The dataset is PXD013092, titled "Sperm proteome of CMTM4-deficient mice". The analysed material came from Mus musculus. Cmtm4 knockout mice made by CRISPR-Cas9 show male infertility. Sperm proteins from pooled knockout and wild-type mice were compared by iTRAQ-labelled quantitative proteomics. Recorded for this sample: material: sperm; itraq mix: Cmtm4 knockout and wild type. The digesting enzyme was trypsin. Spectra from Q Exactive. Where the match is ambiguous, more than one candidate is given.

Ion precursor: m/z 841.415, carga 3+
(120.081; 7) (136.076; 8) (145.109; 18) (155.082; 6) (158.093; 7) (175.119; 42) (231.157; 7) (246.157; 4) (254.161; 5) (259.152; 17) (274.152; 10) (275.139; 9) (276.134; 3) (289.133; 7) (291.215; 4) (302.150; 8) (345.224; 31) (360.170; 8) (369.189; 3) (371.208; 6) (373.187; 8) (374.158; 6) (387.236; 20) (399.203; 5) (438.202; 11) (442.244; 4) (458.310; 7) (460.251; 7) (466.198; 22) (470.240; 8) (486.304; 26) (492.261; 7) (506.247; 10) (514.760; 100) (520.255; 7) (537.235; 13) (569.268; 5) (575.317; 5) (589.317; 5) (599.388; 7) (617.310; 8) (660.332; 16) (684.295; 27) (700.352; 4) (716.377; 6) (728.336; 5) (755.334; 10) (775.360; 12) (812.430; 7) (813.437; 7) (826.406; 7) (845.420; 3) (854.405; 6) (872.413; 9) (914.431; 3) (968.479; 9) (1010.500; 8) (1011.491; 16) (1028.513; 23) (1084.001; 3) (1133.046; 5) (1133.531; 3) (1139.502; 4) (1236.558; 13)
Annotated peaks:
* 175.119 = y1
* 345.224 = y3
* 460.251 = y4
* 660.332 = y6
* 775.360 = y7
* 1028.513 = y9
* 514.760 = y9^2+
* 1084.001 = y19^2+
* 259.152 = b1
* 158.093 = y1-NH3
* 442.244 = y4-H2O
* 914.431 = y8-NH3
* 1010.500 = y9-H2O
* 1011.491 = y9-NH3
* 506.247 = y9-NH3^2+
* 231.157 = a1
* 155.082 = PG internal
* 254.161 = PR internal
* 276.134 = GFA internal
* 302.150 = PGF internal
* 369.189 = DPR internal
* 373.187 = PGFA internal
* 399.203 = PPGF internal
* 470.240 = PPGFA internal
* 520.255 = PGFAF internal
* 569.268 = PRDAE internal
* 617.310 = PPGFAF internal
* 684.295 = PRDAED internal
* 120.081 = Imm-F
* 145.109 = tag ion
Ranking:
- (itraq4)-NPPGFAFVEFEDPRDAEDAVR (confidence 0.90)
Chemical formula: C110[13C]3H164N29[15N]O36
Protein: Serine/arginine-rich splicing factor 7 (Srsf7, Q8BL97)
Protein positions: 74-94
Residues the ladder does not order: P3-D12, P13-R14, A16-E17, A19-V20